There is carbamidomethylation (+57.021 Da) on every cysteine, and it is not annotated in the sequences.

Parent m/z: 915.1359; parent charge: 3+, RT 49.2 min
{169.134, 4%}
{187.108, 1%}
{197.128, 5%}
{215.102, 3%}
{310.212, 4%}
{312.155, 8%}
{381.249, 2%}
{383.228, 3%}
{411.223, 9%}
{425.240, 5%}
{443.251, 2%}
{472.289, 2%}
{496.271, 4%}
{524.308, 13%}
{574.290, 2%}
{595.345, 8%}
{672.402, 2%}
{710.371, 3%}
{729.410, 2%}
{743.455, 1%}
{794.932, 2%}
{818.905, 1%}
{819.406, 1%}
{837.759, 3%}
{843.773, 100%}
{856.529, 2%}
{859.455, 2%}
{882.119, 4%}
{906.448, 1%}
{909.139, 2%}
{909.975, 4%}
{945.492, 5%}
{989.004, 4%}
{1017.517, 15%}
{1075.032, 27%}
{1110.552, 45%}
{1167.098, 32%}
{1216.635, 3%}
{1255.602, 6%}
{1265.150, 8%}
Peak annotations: int(PV-CO) = 169.134 | a2 = 187.108 | int(PV) = 197.128 | b2 = 215.102 | int(PVL) = 310.212 | b3 = 312.155 | int(PVLA) = 381.249 | a4 = 383.228 | b4 = 411.223 | int(DPVL) = 425.240 | y4 = 472.289 | b5 = 524.308 | b6 = 595.345 | y6 = 672.402 | b7 = 710.371 | y14 2+ = 729.410 | y15 2+ = 794.932 | y25 3+ = 843.773 | y8 = 856.529 | y16 2+ = 859.455 | y26 3+ = 882.119 | precursor-H2O 3+ = 909.139 | y17 2+ = 909.975 | y18 2+ = 945.492 | y19 2+ = 989.004 | y20 2+ = 1017.517 | y21 2+ = 1075.032 | y22 2+ = 1110.552 | y23 2+ = 1167.098 | y24 2+ = 1216.635 | y25 2+ = 1265.150
Proposed sequence: VDPVLADGSATEMSDRGSVLASLSPLR - 99%
Mods: none | Precursor mass error: +0.0 ppm | Bonds covered: 16 of 26 | Precursor neutral mass: 2742.386 Da | Residues the ladder does not order: S14-V19, L20-A21, S22-L23, S24-R27

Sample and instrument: Experimental condition: run type: standard. Precursor fragmentation: HCD. The sample consists of synthetic peptides.